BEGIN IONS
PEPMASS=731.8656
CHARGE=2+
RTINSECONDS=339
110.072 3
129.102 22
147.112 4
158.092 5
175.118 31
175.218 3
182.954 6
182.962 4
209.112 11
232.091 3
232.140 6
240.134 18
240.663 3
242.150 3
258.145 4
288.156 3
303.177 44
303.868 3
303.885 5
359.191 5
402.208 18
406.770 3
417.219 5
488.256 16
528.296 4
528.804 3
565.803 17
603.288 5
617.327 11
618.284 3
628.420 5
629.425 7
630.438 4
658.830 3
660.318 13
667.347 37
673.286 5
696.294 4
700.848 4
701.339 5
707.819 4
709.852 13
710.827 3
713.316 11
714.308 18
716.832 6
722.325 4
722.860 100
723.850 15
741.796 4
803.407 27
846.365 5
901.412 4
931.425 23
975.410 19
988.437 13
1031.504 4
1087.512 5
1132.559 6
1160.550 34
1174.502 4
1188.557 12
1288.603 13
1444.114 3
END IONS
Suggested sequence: EKTVSDTNREQR
Probability correct: 99%
Mods: none | Elemental formula: C57H99N21O24 | Theoretical neutral mass: 1461.7172 Da | Cleavages seen: 7 of 11 | Source protein: Titin (TTN, Q8WZ42) | Species: Homo sapiens
Assigned peaks: 158.092 [y1-NH3]; 175.118 [y1]; 240.134 [b2-H2O]; 258.145 [b2]; 288.156 [int. TVS]; 303.177 [y2]; 359.191 [b3]; 402.208 [y6²⁺]; 603.288 [y10²⁺]; 658.830 [y11-NH3²⁺]; 660.318 [b6]; 667.347 [y11²⁺]; 722.860 [prec-H2O²⁺]; 803.407 [y6]; 901.412 [y7-NH3]; 988.437 [y8-NH3]; 1031.504 [b9]; 1087.512 [y9-NH3]; 1132.559 [a10]; 1160.550 [b10]; 1188.557 [y10-NH3]; 1288.603 [b11]

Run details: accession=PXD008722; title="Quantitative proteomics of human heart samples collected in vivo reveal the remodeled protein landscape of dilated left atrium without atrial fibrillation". The sample comes from Homo sapiens. Experimental condition: material: right atrium biopsy; clinical group: mitral valve regurgitation; fraction: 2. The proteins had been digested by trypsin. Mass spectrometer Q Exactive, fragmentation HCD.